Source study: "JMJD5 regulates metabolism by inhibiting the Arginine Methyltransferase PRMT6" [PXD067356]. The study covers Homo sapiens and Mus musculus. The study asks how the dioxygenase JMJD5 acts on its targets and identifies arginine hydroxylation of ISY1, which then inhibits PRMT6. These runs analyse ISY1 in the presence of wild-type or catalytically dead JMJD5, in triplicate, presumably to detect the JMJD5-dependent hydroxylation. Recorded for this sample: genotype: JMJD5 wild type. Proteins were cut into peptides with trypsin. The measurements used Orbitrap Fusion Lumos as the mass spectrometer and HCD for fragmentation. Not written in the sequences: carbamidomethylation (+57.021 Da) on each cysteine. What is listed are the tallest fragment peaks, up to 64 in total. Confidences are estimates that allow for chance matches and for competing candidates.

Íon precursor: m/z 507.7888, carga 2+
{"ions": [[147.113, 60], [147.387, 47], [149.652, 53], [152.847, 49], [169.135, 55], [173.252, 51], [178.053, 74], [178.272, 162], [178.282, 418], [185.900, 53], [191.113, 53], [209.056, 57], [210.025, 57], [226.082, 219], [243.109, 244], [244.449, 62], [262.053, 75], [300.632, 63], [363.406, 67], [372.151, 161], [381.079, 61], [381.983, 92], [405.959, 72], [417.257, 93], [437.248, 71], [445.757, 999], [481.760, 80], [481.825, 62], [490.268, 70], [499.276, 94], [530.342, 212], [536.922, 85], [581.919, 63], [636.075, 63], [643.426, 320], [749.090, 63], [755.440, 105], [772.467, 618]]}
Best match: NQELRQVK
Chance of being right: 0.55
Next best: NQEIIRNK, probability 0.20; another sequence or form, probability 0.25
The fragments do not clearly separate these candidates.
Measured neutral mass: 1013.563 Da
Ion assignments for the leading candidate:
- y1, 147.113
- b2-NH3, 226.082
- b2, 243.109
- b3, 372.151
- p-NH3^2+, 499.276
- y4, 530.342
- y5, 643.426
- y6-NH3, 755.440
- y6, 772.467